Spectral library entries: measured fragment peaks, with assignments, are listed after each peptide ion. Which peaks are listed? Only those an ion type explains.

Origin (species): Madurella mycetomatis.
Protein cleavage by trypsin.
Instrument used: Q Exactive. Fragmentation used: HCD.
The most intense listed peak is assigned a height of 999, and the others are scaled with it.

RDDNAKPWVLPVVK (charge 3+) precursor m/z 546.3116
147.113 396 y1
159.092 204 immonium W
173.128 508 y3^2
246.181 478 y2
296.198 289 int. PVV
383.207 651 int. PWV
387.161 735 b3
442.302 756 y4
484.182 185 b4-17
496.292 191 int. PWVL
501.205 578 b4
541.777 146 b9^2
544.248 999 a5
555.386 230 y5
572.242 471 b5
654.453 158 y6
683.312 280 b6-17
700.337 657 b6
937.590 141 y8
Probability: 99%

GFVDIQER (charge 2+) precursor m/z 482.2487
158.092 142 y1-17
175.119 871 y1
177.102 874 a2
201.123 240 int. DI-28
205.097 284 b2
229.118 89 int. DI
242.150 153 int. IQ
304.163 178 b3
415.195 120 y3-17
545.304 719 y4
643.314 125 b6-17
660.330 999 b6
759.401 363 y6
Probability: 95%

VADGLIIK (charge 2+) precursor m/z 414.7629
143.118 668 a2
147.113 361 y1
159.077 48 int. AD-28
171.113 284 b2
173.056 48 int. DG
187.071 87 int. AD
199.180 115 int. LI-28
227.176 84 int. LI
242.187 74 y2-18
244.092 427 int. ADG
258.145 196 a3
260.196 441 y2
268.130 29 b3-18
284.197 188 int. GLI
286.139 999 b3
357.176 600 int. ADGL
373.280 168 y3
399.224 320 int. DGLI
486.362 39 y4
543.387 199 y5
658.413 208 y6
729.448 349 y7
Probability: 99%

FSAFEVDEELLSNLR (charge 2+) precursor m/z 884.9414
159.076 114 int. SA
175.119 305 y1
191.118 182 int. AF-28
201.123 121 int. LS
207.112 125 a2
217.097 698 b2-18
219.113 137 int. AF
235.108 100 b2
245.077 110 int. DE
249.123 140 int. FE-28
277.118 405 int. FE
288.134 617 b3-18
288.202 130 y2
306.145 293 b3
348.156 166 int. AFE
374.117 108 int. DEE
376.186 92 int. FEV
402.244 121 y3
453.219 119 b4
489.280 412 y4
585.334 127 y5-17
602.363 266 y5
715.443 351 y6
844.488 228 y7
955.514 122 y8-18
973.530 702 y8
1088.559 999 y9
1187.626 714 y10
1298.650 164 y11-18
1316.674 384 y11
1463.730 241 y12
Probability: 99%

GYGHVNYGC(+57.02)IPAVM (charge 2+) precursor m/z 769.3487
150.058 354 y1
249.126 650 y2
268.165 698 int. PAV
381.122 114 int. YGC(+57.02)
387.178 462 a4
415.173 379 b4
417.217 519 y4
486.245 407 a5
514.240 635 b5
628.282 466 b6
791.343 336 b7
820.371 205 a8
848.371 478 b8
980.403 143 a9
1008.401 999 b9
1093.490 320 a10
1121.479 540 b10
Probability: 99%